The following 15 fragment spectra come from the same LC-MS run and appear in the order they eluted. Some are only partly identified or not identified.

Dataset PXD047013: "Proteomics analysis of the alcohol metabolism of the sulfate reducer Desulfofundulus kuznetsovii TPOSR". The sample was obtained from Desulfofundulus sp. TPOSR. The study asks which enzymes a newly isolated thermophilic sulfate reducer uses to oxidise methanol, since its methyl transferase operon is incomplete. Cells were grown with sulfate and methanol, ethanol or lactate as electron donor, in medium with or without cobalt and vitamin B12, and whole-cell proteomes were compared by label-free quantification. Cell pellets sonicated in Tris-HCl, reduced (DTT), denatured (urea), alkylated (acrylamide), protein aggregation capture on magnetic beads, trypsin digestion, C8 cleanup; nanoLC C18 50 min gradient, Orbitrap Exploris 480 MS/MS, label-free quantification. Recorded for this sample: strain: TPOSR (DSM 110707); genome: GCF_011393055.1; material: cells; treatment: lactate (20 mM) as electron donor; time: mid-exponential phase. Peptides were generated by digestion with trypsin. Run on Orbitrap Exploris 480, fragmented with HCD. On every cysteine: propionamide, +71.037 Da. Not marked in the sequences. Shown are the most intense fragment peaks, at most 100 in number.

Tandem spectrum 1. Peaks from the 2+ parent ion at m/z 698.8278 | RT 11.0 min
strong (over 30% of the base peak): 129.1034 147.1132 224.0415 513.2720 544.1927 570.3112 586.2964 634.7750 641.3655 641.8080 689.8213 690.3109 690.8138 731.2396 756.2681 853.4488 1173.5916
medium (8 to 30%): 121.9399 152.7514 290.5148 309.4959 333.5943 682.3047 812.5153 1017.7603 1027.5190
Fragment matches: -
First choice: unidentified
Precursor neutral mass: 1395.641 Da

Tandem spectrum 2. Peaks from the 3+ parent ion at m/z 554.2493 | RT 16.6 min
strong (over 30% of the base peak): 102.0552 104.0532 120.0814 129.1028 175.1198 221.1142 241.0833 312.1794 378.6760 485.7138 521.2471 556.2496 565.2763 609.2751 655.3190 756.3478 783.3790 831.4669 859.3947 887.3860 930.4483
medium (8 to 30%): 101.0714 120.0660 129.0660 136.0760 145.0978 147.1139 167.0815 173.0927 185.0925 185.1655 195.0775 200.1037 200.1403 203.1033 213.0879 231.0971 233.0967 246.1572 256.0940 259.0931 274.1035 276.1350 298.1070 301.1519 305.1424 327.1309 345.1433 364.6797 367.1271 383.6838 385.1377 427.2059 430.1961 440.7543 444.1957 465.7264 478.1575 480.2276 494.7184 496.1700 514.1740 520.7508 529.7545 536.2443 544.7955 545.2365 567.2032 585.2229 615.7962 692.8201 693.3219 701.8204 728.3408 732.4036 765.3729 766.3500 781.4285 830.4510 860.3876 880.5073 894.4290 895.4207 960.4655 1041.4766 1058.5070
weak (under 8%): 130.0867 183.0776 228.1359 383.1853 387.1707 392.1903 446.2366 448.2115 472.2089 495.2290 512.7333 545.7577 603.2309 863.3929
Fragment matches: -
First choice: none found
Precursor neutral mass: 1659.726 Da

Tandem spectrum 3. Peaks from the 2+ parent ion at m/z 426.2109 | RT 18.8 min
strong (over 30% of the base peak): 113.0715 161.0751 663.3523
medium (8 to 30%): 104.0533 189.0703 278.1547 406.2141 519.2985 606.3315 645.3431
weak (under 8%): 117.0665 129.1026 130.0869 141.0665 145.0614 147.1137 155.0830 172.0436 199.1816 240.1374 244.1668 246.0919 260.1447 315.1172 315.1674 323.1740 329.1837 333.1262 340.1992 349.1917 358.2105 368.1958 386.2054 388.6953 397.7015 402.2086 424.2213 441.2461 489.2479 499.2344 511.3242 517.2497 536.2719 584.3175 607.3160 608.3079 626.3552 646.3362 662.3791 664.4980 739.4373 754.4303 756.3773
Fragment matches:
104.05 → imm. M
117.07 → internal GS-CO
129.10 → y1-H2O
130.09 → y1-NH3
145.06 → internal GS
147.11 → y1
161.08 → a2
189.07 → b2
246.09 → b3
260.14 → y2-H2O
278.15 → y2
315.12 → b4-H2O
315.17 → internal GSLG
323.17 → y7-H2O²⁺
329.18 → internal SLGA
333.13 → b4
349.19 → y3
388.70 → y8-H2O²⁺
397.70 → y8²⁺
406.21 → y4
519.30 → y5
606.33 → y6
645.34 → y7-H2O
663.35 → y7
First choice: GMGSLGAMK, probability 0.99
Backbone bonds with an ion: 8 of 8; Precursor neutral mass: 850.407 Da

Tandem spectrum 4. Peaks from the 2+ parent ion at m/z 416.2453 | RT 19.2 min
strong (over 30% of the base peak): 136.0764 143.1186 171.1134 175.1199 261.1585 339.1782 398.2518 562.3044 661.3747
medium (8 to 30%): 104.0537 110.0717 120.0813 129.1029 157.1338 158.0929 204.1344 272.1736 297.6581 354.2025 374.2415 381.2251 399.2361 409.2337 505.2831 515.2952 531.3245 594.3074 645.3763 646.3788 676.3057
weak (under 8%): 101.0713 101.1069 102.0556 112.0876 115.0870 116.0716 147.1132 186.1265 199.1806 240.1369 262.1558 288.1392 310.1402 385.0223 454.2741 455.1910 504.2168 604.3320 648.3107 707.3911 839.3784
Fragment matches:
101.11 → imm. K
104.05 → imm. M
129.10 → y1-H2O
143.12 → a2
147.11 → y1
171.11 → b2
186.13 → y2-H2O
204.13 → y2
261.16 → y3
288.14 → internal VGM
374.24 → y4
505.28 → y5
562.30 → y6
661.37 → y7
First choice: AVVGMIGGK, probability 0.99
Backbone bonds with an ion: 7 of 8; Precursor neutral mass: 830.476 Da

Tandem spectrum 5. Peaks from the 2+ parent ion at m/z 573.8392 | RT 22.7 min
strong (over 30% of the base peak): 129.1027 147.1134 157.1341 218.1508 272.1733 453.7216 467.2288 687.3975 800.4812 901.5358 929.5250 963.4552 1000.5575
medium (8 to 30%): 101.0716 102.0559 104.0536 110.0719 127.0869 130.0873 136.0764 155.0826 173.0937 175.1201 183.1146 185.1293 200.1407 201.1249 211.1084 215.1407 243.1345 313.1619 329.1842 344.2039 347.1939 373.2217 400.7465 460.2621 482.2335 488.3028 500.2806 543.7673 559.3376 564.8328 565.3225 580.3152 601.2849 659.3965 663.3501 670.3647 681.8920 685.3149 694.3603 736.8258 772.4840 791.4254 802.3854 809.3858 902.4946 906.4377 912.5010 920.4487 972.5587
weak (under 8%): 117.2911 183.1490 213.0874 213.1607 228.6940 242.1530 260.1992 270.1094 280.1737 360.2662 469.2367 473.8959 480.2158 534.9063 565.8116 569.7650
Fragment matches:
101.07 → imm. Q
102.06 → imm. E
129.10 → y1-H2O
130.09 → y1-NH3
147.11 → y1
200.14 → y2-H2O
201.12 → y2-NH3
218.15 → y2
280.17 → b5²⁺
329.18 → y3-H2O
344.20 → b6²⁺
347.19 → y3
400.75 → b7²⁺
488.30 → b4
559.34 → b5
564.83 → precursor-H2O²⁺
565.32 → precursor-NH3²⁺
670.36 → b6-NH3
687.40 → b6
772.48 → a7
800.48 → b7
901.54 → a8
902.49 → y8-NH3
912.50 → b8-NH3
929.53 → b8
972.56 → y9-H2O
1000.56 → b9
First choice: RAFIAQLEAK, probability 0.95
Backbone bonds with an ion: 6 of 9; Precursor neutral mass: 1145.664 Da

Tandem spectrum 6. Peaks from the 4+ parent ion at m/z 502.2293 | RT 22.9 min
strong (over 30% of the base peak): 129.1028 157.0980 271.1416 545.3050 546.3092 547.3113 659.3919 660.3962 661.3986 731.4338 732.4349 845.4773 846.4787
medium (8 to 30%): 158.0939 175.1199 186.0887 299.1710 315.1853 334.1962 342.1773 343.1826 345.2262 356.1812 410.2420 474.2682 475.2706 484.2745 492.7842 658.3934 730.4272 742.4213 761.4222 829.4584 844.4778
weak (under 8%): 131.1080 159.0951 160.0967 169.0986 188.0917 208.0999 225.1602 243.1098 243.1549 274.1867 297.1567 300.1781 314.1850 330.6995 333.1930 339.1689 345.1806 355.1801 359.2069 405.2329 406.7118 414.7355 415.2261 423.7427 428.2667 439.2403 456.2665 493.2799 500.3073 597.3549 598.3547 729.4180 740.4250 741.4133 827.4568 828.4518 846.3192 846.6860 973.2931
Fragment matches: -
First choice: not identified
Precursor neutral mass: 2004.888 Da

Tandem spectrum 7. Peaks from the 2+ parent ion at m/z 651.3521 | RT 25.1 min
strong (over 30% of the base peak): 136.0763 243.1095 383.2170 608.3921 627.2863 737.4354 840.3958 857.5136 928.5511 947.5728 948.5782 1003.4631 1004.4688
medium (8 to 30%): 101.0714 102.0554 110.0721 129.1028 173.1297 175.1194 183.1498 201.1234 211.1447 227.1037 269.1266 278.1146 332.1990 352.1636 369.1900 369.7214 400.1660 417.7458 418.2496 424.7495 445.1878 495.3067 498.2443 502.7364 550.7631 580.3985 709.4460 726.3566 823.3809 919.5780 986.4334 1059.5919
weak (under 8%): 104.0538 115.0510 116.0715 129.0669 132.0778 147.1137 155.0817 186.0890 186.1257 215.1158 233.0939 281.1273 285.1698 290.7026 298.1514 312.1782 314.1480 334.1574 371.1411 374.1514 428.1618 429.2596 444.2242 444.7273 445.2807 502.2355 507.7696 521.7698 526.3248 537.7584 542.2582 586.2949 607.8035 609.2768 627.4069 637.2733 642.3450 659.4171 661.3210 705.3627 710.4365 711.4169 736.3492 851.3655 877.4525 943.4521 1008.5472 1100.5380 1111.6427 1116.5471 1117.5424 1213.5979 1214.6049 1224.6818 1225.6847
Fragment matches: -
First choice: not identified
Precursor neutral mass: 1300.690 Da

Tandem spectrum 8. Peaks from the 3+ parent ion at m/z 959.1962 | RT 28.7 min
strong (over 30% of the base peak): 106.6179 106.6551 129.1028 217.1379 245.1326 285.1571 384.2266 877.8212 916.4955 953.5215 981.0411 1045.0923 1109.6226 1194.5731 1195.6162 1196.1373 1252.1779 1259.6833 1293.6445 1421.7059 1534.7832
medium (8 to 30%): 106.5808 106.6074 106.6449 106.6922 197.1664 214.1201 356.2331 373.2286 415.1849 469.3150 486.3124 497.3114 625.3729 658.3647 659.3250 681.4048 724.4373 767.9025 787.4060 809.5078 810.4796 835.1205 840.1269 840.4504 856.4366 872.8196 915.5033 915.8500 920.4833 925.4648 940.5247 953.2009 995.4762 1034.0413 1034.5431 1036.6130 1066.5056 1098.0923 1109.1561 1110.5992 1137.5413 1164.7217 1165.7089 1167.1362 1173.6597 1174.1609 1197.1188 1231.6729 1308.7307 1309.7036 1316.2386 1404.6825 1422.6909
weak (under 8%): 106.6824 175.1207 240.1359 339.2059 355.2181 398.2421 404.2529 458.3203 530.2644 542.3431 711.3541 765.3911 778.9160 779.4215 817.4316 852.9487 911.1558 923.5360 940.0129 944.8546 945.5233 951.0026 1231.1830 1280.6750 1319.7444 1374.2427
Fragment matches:
175.12 → y1
240.14 → internal PAA
339.21 → internal GLPA
355.22 → b3-H2O
373.23 → b3
415.18 → internal IGDE
458.32 → a4
486.31 → b4
658.36 → b6
681.40 → y7
778.92 → b13²⁺
779.42 → b13²⁺ iso1
787.41 → b7
835.12 → y23³⁺
872.82 → y24³⁺
915.50 → b8
916.50 → y25³⁺
920.48 → b16²⁺
923.54 → y9
953.20 → precursor-H2O³⁺
953.52 → precursor-NH3³⁺
981.04 → y18²⁺
1036.61 → y10
1045.09 → y19²⁺
1098.09 → b19²⁺
1109.62 → y20²⁺
1167.14 → y21²⁺
1231.67 → b22²⁺
1252.18 → y23²⁺
1308.73 → y24²⁺
1319.74 → y13
1374.24 → y25²⁺
First choice: KMIIGDEKPITCRPADLLEPGLPAAR, probability 0.99
Backbone bonds with an ion: 14 of 25; Precursor neutral mass: 2874.567 Da

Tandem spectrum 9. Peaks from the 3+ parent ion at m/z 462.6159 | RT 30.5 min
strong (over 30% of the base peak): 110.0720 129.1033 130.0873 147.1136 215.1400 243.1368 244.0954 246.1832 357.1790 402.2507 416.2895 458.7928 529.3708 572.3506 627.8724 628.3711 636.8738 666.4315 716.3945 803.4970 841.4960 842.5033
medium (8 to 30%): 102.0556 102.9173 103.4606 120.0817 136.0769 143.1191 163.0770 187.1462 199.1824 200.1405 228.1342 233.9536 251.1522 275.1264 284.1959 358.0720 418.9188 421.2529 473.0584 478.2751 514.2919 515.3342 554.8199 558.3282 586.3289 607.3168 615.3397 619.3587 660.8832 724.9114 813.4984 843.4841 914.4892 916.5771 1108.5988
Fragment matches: -
First choice: none found
Precursor neutral mass: 1384.826 Da

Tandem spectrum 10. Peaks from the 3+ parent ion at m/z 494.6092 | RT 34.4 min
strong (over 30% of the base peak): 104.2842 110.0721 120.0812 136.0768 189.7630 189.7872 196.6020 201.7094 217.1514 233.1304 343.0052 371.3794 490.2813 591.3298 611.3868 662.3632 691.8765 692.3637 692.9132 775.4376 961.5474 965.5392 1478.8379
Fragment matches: -
First choice: unidentified
Precursor neutral mass: 1480.806 Da

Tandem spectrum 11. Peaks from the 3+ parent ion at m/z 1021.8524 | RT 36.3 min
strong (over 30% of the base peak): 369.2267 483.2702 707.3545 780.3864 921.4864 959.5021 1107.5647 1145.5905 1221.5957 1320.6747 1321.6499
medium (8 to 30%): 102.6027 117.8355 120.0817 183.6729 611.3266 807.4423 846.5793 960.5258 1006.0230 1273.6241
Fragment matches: -
First choice: no peptide assigned
Precursor neutral mass: 3062.535 Da

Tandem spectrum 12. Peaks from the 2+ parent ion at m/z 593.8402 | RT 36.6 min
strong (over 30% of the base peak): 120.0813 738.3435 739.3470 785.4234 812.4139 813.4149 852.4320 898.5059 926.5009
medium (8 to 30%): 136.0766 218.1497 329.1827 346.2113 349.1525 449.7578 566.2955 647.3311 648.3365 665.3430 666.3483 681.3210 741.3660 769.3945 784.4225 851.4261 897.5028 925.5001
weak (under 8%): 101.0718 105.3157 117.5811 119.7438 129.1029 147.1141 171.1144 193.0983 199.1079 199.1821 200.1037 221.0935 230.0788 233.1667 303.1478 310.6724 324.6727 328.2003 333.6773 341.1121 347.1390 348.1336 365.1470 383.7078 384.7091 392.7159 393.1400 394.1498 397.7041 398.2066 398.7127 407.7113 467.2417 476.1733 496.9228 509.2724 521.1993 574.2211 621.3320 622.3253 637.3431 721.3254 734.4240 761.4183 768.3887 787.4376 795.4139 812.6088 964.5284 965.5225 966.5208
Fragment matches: -
First choice: unassigned
Precursor neutral mass: 1185.666 Da

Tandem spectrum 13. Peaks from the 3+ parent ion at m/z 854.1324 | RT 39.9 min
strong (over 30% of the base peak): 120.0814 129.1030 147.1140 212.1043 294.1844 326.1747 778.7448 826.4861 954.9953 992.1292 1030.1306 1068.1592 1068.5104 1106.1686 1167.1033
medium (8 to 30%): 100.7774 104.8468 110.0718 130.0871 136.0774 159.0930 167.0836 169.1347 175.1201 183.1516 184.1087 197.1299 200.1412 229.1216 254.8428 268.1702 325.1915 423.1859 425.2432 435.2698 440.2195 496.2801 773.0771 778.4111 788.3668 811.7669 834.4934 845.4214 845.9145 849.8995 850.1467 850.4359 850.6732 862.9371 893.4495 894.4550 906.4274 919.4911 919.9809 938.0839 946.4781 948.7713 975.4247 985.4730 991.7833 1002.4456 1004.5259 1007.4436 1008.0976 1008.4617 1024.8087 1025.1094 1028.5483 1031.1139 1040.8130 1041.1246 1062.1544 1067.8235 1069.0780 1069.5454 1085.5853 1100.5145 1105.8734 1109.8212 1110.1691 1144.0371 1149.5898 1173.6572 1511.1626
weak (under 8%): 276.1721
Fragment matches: -
First choice: unidentified
Precursor neutral mass: 2559.375 Da

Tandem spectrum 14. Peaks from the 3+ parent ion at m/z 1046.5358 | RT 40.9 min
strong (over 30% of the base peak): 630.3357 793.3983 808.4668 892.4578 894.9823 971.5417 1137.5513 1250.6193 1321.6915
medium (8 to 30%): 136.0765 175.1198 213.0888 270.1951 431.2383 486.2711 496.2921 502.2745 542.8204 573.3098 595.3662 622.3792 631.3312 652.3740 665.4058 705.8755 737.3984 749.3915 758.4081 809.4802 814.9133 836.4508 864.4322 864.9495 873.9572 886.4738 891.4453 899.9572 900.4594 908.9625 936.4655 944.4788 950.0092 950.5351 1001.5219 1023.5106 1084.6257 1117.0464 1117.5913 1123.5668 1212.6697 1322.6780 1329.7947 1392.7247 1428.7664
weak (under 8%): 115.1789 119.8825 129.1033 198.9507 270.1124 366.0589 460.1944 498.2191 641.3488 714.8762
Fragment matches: -
First choice: unassigned
Precursor neutral mass: 3136.586 Da

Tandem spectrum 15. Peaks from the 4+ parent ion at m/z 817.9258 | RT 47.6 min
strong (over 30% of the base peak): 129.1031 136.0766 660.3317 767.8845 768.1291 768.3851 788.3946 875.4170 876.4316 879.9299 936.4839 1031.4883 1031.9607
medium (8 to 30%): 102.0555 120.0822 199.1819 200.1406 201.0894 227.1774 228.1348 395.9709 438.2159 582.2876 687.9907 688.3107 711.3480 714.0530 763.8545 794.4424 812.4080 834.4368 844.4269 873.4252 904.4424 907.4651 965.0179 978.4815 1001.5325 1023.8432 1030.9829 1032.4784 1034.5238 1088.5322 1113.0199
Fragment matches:
102.06 → imm. E
120.08 → imm. F
200.14 → a2
228.13 → b2
438.22 → y7²⁺
660.33 → y5
767.88 → b13²⁺
768.39 → b13²⁺ iso1
788.39 → y6
875.42 → y7
904.44 → b15²⁺
907.47 → y15-H2O²⁺
1034.52 → b17²⁺
1088.53 → y9
First choice: INSSLWEEVKHNPVCFLLNVSQDQLER, probability 0.90
Backbone bonds with an ion: 8 of 26; Precursor neutral mass: 3267.674 Da